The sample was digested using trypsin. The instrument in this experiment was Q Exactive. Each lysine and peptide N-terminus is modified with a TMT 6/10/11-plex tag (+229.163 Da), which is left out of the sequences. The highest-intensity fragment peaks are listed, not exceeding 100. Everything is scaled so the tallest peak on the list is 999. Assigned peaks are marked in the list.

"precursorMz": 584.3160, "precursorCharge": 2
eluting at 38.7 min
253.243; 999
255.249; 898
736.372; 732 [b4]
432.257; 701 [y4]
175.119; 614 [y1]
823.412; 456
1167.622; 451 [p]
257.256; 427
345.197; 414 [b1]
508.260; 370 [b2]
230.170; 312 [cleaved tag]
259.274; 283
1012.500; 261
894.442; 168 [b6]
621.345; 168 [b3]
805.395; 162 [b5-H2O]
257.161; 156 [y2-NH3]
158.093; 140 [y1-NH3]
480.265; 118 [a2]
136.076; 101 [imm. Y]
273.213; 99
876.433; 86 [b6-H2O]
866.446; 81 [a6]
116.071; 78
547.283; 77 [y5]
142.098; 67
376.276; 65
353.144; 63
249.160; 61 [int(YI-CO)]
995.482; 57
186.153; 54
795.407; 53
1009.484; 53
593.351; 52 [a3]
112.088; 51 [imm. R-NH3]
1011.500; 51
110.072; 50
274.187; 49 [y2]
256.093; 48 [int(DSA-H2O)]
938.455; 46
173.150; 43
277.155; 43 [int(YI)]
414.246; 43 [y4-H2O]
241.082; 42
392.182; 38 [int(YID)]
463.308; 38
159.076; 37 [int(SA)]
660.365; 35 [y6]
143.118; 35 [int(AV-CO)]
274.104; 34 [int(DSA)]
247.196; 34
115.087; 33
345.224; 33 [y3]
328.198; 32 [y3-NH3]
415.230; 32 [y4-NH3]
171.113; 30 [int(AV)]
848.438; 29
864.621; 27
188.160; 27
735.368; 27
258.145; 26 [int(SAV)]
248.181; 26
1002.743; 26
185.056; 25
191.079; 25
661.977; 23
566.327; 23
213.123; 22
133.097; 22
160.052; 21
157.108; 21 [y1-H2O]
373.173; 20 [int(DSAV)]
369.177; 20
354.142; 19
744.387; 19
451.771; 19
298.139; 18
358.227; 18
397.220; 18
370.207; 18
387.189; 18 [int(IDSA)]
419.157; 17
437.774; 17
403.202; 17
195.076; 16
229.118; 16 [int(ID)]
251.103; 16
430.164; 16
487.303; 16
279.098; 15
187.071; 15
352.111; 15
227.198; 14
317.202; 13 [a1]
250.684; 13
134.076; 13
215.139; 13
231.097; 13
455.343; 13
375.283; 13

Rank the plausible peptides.
- DYIDSAVR (99%)

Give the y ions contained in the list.
y1, y2, y3, y4, y5 and y6.

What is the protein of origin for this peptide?
40S ribosomal protein S3-3 (KIW84_063434, A0A9D4WB80, Pisum sativum), residues 166 to 173; it is shared, with other genes numbering 3.

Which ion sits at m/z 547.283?
For m/z 547.283, the assignment is y5: the last 5 residues (DSAVR), charge 1+.

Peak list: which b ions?
b1, b2, b3, b4 and b6.